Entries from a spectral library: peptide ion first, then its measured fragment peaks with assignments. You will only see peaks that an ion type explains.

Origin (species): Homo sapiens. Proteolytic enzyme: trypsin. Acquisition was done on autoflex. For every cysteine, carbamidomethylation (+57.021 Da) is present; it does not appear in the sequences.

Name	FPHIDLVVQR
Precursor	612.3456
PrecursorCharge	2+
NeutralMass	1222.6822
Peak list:
490.2853 (I=100.00) = y8++
842.5059 (I=79.79) = y7
729.4219 (I=74.51) = y6
538.8104 (I=59.38) = y9++
979.5650 (I=35.74) = y8
614.3951 (I=19.90) = y5
603.3406 (I=18.53) = prec-H2O++
382.1848 (I=18.38) = b3
501.3138 (I=12.30) = y4
402.2420 (I=11.54) = y3
245.1282 (I=5.69) = b2
235.1202 (I=4.00) = PH internal
366.1755 (I=3.96) = HID internal
479.2608 (I=3.82) = HIDL internal
//
Match probability: 0.99